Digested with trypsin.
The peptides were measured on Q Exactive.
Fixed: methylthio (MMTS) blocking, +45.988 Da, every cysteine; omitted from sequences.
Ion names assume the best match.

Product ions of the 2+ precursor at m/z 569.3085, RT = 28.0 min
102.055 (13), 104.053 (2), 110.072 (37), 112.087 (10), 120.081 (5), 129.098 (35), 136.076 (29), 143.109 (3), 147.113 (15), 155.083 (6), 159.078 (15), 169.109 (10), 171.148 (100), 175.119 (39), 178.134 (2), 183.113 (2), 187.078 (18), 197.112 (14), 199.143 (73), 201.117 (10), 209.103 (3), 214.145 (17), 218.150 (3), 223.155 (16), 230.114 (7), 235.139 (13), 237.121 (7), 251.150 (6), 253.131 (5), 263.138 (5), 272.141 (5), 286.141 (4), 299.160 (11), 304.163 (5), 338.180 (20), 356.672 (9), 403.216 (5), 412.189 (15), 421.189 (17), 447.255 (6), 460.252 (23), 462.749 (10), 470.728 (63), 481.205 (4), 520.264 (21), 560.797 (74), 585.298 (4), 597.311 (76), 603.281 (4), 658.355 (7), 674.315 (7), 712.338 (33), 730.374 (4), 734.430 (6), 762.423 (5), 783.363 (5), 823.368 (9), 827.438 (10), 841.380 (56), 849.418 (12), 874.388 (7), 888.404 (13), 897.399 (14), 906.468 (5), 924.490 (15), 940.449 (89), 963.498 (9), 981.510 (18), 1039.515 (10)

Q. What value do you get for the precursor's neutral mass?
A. The m/z less the proton mass (1.00728), all multiplied by 2, is 1136.602 Da.

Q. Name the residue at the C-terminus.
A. The residue is arginine (R).

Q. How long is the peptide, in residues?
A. 12 amino acid residues.

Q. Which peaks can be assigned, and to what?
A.
175.119  y1 +R
827.438  y9
924.490  y10 +P
462.749  y10^2+
981.510  y11 +G
762.423  b8
906.468  b10 +SG
963.498  b11 +G
734.430  a8
560.797  prec-NH3^2+
112.087  Imm-R-NH3

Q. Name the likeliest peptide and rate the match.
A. RGPPGPSISGGR [near certain]
Probable second peptide in the scan: VVVEDHGVER, charge 2, m/z 569.80; its peaks: b2 199.143, y2 304.163, y4 460.252, y5 597.311, y6 712.338, y7 841.380, y8 940.449, y9 1039.515